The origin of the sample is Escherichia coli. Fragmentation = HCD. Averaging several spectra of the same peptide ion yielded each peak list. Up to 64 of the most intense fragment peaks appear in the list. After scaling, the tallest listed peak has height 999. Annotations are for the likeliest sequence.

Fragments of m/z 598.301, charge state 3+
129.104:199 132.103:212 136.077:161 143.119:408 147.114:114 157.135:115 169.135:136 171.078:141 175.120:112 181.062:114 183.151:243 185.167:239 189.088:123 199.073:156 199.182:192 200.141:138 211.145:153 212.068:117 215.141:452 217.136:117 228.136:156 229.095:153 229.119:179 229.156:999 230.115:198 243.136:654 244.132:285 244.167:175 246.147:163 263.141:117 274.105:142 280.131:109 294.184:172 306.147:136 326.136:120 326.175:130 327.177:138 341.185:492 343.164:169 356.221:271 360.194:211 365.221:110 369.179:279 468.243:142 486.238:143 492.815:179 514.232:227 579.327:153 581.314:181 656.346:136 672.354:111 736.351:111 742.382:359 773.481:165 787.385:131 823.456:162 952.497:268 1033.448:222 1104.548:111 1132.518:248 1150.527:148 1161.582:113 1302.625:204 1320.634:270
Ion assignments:
132.103: y1
246.147: y2
360.194: y3
274.105: b3
1150.527: b10
1320.634: b12
228.136: y2-18
229.119: y2-17
343.164: y3-17
199.073: b2-18
369.179: b4-18
1033.448: b9-18
1132.518: b10-18
1302.625: b12-18
189.088: a2
Best match: ESGLFDMRDVLGLNNL
Confidence in the match: fairly confident
Mods: none
Monoisotopic mass: 1791.8825 Da
Bonds covered: 6 of 15
Order not fixed by the main ion series: E1-G3, L4-V10, L11-G12